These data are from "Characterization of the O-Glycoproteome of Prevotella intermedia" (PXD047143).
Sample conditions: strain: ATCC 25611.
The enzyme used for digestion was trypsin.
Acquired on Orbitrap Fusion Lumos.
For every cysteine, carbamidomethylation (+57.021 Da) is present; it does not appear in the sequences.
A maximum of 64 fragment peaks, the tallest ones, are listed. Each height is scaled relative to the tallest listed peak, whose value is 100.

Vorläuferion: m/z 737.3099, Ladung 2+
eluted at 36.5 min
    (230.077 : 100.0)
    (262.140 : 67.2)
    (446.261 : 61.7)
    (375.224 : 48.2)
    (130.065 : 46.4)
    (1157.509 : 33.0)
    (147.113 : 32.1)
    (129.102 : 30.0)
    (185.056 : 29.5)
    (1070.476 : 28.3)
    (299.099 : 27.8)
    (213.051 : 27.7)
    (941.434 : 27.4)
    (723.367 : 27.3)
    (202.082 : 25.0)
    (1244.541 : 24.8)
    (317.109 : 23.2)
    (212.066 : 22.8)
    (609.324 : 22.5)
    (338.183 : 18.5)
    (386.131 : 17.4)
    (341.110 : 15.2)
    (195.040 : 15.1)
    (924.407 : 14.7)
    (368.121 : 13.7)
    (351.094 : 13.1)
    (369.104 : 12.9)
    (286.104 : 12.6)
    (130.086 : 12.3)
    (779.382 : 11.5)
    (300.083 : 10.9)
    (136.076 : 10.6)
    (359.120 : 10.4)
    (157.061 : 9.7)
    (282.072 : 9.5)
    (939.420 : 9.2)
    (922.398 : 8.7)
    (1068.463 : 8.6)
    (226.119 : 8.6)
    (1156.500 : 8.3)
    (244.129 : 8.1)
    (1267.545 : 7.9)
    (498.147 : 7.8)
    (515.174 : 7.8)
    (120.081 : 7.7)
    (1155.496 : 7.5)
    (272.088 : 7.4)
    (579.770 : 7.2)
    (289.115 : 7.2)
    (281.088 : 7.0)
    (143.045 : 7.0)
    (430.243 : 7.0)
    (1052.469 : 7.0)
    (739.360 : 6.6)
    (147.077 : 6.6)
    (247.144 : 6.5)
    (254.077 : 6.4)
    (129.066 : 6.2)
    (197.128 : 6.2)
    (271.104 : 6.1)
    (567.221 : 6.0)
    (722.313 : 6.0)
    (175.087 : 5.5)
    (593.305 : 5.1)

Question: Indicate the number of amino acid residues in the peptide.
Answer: 12 residues.

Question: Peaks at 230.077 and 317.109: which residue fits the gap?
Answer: Peak-to-peak difference 87.032; matches serine (S), residue mass 87.032.

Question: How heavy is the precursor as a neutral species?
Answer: Take the m/z, subtract 1.00728, multiply what remains by 2, and you get 1472.605 Da.

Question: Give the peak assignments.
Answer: 147.113 (y1 +K); 262.140 (y2 +D); 375.224 (y3 +L); 446.261 (y4 +A); 609.324 (y5 +Y); 723.367 (y6 +N); 941.434 (y7 +W[Dioxidation]); 1070.476 (y8 +E); 1157.509 (y9 +S); 1244.541 (y10 +S); 230.077 (b2 +DN); 317.109 (b3 +S); 129.102 (y1-H2O); 130.086 (y1-NH3); 244.129 (y2-H2O); 924.407 (y7-NH3); 1052.469 (y8-H2O); 212.066 (b2-H2O); 213.051 (b2-NH3); 299.099 (b3-H2O); 300.083 (b3-NH3); 386.131 (b4-H2O); 515.174 (b5-H2O); 202.082 (a2); 289.115 (a3); 567.221 (internal W[Dioxidation]NYA); 136.076 (immonium Y)

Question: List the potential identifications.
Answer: DNSSEW[Dioxidation]NYALDK
Certainty: 90%

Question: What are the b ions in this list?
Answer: b2 and b3.

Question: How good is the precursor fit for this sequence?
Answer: From the calculated m/z, 737.3101, an error of -0.2 ppm follows.

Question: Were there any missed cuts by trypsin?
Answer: No missed cleavages.

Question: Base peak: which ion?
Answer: It is b2 at m/z 230.077: the first 2 residues (DN), charge 1+.